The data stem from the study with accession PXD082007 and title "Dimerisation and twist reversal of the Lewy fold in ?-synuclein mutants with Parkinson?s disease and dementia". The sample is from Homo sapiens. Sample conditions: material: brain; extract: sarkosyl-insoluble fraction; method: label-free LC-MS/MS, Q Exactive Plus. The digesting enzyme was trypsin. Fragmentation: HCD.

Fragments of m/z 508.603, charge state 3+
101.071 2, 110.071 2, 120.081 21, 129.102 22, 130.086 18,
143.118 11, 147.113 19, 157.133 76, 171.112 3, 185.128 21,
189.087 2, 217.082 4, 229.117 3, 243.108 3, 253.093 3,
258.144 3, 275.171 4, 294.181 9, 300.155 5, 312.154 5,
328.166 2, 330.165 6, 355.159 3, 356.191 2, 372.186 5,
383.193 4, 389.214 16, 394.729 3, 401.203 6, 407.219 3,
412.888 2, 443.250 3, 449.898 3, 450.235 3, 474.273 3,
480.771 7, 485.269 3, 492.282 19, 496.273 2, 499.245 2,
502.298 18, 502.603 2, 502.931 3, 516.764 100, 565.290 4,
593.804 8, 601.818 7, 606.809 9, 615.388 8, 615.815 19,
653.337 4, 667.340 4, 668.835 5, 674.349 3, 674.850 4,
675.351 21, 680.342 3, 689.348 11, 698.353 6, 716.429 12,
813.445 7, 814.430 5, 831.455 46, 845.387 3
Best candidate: GIGRFTREDPTFK
Estimated confidence: secure
Mods: none
Molecular formula: C68H106N20O20
Share of listed intensity explained: 44%
Cleavages seen: 6 of 12
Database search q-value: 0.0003
From protein: Elongation factor G, mitochondrial (GFM1, Q96RP9)
Peaks accounted for: Imm-F (120.081); y1-H2O (129.102); y1-NH3 (130.086); a2 (143.118); y1 (147.113); b2 (171.112); y2 (294.181); b7++ (394.729); y4-H2O (474.273); y4 (492.282); parent-H2O+++ (502.603); parent-NH3+++ (502.931); b9++ (516.764); b10++ (565.290); b11-H2O++ (606.809); b11++ (615.815); y11-NH3++ (668.835); b12-H2O++ (680.342); b12++ (689.348)